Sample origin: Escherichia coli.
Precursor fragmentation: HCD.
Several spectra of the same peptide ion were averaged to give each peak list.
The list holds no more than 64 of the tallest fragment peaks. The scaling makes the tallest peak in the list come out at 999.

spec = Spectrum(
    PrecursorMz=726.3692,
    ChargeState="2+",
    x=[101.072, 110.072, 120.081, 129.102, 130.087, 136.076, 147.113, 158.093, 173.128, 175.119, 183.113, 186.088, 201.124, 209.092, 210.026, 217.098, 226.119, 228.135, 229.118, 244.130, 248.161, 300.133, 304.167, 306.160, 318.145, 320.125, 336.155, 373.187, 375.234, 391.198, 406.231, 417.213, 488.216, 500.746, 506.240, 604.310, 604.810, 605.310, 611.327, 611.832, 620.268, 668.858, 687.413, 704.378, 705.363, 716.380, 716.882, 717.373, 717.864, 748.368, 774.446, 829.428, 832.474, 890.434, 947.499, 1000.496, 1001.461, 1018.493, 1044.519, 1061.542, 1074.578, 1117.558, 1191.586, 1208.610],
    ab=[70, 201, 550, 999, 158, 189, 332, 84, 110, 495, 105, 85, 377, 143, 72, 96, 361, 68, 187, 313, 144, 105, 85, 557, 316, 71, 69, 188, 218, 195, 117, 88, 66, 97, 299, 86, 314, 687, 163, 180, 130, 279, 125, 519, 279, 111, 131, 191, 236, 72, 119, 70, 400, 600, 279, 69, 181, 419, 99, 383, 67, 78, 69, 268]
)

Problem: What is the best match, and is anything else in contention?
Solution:
1. DKFNDKVVAEMR (99%)

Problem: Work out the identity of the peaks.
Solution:
120.081 Imm-F
158.093 y1-17
175.119 y1
226.119 b2-18
244.130 b2
306.160 y2
373.187 b3-18
391.198 b3
488.216 b4-17
506.240 y4
604.810 y10^2+
605.310 y5
620.268 b5
668.858 y11^2+
704.378 y6
717.864 parent-17^2+
748.368 b6
829.428 b7-18
832.474 y7
947.499 y8
1044.519 y9-17
1061.542 y9
1191.586 y10-17
1208.610 y10